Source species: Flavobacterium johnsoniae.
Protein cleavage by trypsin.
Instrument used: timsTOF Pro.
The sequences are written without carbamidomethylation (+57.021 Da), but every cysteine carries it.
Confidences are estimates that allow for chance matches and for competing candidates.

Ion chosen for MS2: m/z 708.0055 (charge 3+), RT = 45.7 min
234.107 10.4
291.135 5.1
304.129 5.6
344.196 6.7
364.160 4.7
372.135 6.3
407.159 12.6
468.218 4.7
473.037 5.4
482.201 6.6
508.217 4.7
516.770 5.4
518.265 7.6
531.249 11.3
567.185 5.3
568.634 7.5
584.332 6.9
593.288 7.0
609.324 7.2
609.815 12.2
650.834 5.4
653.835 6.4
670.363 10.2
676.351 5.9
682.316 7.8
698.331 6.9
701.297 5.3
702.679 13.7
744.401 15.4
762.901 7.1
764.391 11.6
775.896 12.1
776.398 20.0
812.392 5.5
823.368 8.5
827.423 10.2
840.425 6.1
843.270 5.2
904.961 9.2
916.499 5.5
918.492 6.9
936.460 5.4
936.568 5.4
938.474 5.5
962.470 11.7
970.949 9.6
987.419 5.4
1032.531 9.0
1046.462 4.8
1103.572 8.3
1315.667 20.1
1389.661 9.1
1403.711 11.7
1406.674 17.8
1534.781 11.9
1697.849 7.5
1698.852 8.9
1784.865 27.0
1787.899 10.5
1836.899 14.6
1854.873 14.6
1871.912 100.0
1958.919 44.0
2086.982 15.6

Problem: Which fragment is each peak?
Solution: y(16) at 1871.91; y(15) at 1784.87; y(13)(2+) isotope at 776.40; y(16)-17 at 1854.87; b(4)-18 at 407.16; y(13)(2+) at 775.90; y(12) at 1403.71; y(8) at 1032.53; y(14) isotope at 1698.85; y(9) at 1103.57; y(14) at 1697.85; y(7) at 918.49; y(14)-18(2+) at 840.43; y(16)(2+) at 936.46; y(8)(2+) at 516.77; b(6)-18 at 701.30

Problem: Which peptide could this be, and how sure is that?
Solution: YSSSFFSVNANLFHM(ox)NLK, probability 0.99

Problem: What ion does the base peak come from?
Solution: The identity of the m/z 1871.912 peak is y(16): the last 16 residues (SSFFSVNANLFHMNLK), charge 1+.

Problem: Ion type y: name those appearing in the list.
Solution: y7, y8, y9, y12, y13, y14, y15 and y16.

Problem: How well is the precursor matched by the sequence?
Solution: By calculation the m/z is 708.0069, which means an error of -2.0 ppm.

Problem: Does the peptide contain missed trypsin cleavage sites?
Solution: The peptide contains none.